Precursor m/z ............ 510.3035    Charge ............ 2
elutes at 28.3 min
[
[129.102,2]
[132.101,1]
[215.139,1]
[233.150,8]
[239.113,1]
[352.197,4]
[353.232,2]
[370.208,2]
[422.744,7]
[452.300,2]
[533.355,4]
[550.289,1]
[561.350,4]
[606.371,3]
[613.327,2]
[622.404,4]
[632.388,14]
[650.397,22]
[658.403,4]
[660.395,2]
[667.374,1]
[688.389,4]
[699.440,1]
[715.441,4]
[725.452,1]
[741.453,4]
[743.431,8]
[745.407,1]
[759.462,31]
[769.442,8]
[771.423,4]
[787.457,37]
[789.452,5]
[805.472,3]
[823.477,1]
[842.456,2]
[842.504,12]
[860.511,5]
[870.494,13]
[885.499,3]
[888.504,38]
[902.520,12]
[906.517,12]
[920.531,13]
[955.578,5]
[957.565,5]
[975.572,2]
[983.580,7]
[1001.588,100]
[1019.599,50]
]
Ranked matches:
- VPRVPTHTL | 0.99
Modifications: none
Molecular formula: C46H78N14O12
Calculated mass: 1018.5924 Da
Precursor mass error: +0.1 ppm
Intensity explained: 57%
Protein: Ankyrin repeat and KH domain-containing protein 1 (ANKHD1, Q8IWZ3)
Explained peaks: {"parent": 1019.599, "b8": 888.504, "b7": 787.457, "a7": 759.462, "b6": 650.397, "b6-H2O": 632.388, "y8": 920.531, "b8-H2O": 870.494, "y8-H2O": 902.520, "b7-H2O": 769.442, "y2": 233.150, "a8": 860.511, "y3-H2O": 352.197, "a6": 622.404, "internal-PRVPTH": 688.389, "y7-H2O": 805.472, "b3": 353.232, "y3": 370.208, "b4": 452.300, "y7": 823.477, "y1": 132.101, "y6": 667.374, "y2-H2O": 215.139}

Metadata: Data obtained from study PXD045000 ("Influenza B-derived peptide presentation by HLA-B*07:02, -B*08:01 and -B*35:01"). The sample derives from Homo sapiens. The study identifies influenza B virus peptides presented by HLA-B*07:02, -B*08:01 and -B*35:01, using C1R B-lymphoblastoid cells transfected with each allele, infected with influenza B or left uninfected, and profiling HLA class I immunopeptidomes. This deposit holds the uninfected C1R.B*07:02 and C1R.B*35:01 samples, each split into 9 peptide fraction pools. Sample details: strain: C1R.B*07:02; material: B-lymphoblastoid cells; genotype: transfected with HLA-B*07:02; treatment: uninfected; extract: HLA class I peptides immunopurified with W6/32 antibody; fraction: pool 3. The peptides were measured without protease digestion. MS used: Q Exactive.